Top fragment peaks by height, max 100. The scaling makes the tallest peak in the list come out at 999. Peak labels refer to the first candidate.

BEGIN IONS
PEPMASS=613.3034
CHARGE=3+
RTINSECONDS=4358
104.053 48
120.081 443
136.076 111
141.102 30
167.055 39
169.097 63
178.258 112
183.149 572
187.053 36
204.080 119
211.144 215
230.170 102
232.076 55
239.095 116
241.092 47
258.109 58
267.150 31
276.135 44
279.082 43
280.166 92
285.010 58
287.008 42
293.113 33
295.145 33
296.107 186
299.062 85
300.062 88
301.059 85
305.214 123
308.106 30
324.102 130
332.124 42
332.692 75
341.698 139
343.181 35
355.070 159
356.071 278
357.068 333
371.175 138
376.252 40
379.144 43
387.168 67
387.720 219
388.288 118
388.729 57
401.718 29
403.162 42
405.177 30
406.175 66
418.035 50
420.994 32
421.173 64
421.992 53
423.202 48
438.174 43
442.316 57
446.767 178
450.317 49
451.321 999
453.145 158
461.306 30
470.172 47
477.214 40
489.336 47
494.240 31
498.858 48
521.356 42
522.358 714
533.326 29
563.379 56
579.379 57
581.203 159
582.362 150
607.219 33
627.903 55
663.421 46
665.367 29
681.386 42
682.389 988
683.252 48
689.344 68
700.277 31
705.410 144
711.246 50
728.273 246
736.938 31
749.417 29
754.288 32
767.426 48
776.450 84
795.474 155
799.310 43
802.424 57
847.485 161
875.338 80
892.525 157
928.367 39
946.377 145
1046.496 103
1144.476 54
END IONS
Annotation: 451.321 = y1+; 522.358 = y2+; 682.389 = y3+; 341.698 = y3++; 795.474 = y4+; 892.525 = y5+; 446.767 = y5++; 324.102 = b2+; 453.145 = b3+; 581.203 = b4+; 728.273 = b5+; 875.338 = b6+; 946.377 = b7+; 665.367 = y3-NH3+; 711.246 = b5-NH3+; 928.367 = b7-H2O+; 296.107 = a2+; 700.277 = a5+; 141.102 = AP-CO internal; 169.097 = AP internal; 183.149 = PI-CO internal; 204.080 = C(+57.02)A-CO internal; 211.144 = PI internal; 232.076 = C(+57.02)A internal; 258.109 = EQ internal; 267.150 = FF-CO internal; 276.135 = QF internal; 293.113 = YE internal; 295.145 = FF internal; 371.175 = PIC(+57.02) internal; 387.168 = EQF-H2O internal; 403.162 = YEQ-H2O internal; 405.177 = EQF internal; 421.173 = YEQ internal; 423.202 = QFF internal; 494.240 = QFFA internal; 120.081 = F immonium; 136.076 = Y immonium; 305.214 = intact tag
Call: C(+57.02)YEQFFAPIC(+57.02)AK(+304.21)
Certainty: 0.99
Competing matches: none
Modifications: carbamidomethylation on C1, carbamidomethylation on C10 and a TMTpro tag on K12
Calculated monoisotopic mass: 1836.8864 Da
Error: +1.1 ppm
Matched intensity: 61%
Backbone bonds with an ion: 10 of 11
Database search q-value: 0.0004
From protein: LIM domain-binding protein 3 (Ldb3, Q9JKS4)
Protein positions: 597-608
Taxon: Mus musculus
Precursor neutral mass: 1836.888 Da
Order taken from the database: C1-Y2

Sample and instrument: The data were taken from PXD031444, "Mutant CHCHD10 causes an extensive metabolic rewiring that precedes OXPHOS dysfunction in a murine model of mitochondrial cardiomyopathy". Sample: Mus musculus. Sample details: material: heart. The proteins were cleaved with trypsin. Recorded with HCD fragmentation (instrument: Orbitrap Fusion Lumos).